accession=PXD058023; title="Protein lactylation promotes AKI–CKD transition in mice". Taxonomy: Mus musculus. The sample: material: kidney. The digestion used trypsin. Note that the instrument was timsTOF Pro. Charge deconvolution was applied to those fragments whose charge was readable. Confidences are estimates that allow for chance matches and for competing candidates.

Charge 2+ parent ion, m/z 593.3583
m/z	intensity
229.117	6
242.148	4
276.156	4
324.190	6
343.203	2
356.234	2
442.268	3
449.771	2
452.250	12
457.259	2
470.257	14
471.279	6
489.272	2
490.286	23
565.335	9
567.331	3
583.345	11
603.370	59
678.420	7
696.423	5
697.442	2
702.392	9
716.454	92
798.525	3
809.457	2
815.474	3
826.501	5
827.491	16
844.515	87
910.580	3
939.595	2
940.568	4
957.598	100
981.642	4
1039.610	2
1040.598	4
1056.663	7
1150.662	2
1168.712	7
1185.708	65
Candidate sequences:
* EVLQILK(+86.04)EK | fairly high
Modified residues: hydroxyisobutyrylation on K7; Elemental formula: C54H96N12O17; Monoisotopic mass: 1184.7016 Da; Precursor error: +0.3 ppm; Bonds covered: 8 of 8; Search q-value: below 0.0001; From protein: m-AAA protease-interacting protein 1, mitochondrial (Maip1, Q8BHE8); Protein's organism: Mus musculus; Residues whose order the peaks leave open: none
Annotated peaks: 276.156 y2, 490.286 y3, 603.370 y4, 716.454 y5, 844.515 y6, 957.598 y7, 1056.663 y8, 229.117 b2, 470.257 b4, 583.345 b5, 696.423 b6, 1039.610 b8, 826.501 y6-H2O, 827.491 y6-NH3, 939.595 y7-H2O, 940.568 y7-NH3, 324.190 b3-H2O, 452.250 b4-H2O, 565.335 b5-H2O, 678.420 b6-H2O, 442.268 a4, 1185.708 p, 242.148 internal LQ